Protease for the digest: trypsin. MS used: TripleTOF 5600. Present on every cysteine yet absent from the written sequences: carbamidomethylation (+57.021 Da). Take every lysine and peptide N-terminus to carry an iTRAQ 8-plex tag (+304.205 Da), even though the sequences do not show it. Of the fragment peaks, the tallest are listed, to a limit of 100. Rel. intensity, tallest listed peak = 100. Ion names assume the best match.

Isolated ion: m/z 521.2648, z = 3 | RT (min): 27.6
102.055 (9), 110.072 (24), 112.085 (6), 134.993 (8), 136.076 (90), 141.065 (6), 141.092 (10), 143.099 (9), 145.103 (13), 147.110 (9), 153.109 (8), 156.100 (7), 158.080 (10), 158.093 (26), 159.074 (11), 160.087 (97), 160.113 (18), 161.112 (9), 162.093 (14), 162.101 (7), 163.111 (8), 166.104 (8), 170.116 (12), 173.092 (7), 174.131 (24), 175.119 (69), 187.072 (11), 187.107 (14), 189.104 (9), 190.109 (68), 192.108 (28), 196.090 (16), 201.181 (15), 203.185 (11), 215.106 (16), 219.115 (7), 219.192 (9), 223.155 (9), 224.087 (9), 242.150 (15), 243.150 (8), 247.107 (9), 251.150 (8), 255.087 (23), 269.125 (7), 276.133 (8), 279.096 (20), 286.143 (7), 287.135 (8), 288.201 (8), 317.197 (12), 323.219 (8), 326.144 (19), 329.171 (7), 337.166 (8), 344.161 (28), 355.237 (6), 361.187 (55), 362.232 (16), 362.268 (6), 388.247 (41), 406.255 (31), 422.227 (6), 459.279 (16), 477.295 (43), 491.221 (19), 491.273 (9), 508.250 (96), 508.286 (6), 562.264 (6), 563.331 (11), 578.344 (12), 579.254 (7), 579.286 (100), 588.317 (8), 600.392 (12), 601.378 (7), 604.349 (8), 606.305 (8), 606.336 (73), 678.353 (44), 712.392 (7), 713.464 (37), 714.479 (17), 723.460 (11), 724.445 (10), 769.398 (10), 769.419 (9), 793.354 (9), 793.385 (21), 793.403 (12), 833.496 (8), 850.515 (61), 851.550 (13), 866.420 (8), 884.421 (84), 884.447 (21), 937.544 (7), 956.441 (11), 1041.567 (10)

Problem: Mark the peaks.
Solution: 102.055 (imm. E), 112.085 (imm. R-NH3), 136.076 (imm. Y), 158.093 (y1-NH3+), 159.074 (int. GE-CO), 175.119 (y1+), 187.072 (int. GE), 276.133 (int. AFG), 279.096 (int. YD), 287.135 (y2-NH3+), 361.187 (y3+), 406.255 (b1+), 459.279 (b2-H2O+), 477.295 (b2+), 491.221 (y4-NH3+), 508.250 (y4+), 562.264 (y5-NH3+), 578.344 (a3+), 579.286 (y5+), 606.336 (b3+), 678.353 (y6+), 769.398 (b4+), 793.385 (y7+), 866.420 (b5-H2O+), 884.421 (b5+), 956.441 (y8+)

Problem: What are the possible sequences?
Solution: TAEYDVAFGER, probability 0.99

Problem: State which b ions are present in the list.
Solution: b1, b2, b3, b4 and b5.

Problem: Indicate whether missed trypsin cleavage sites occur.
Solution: Missed sites: 0.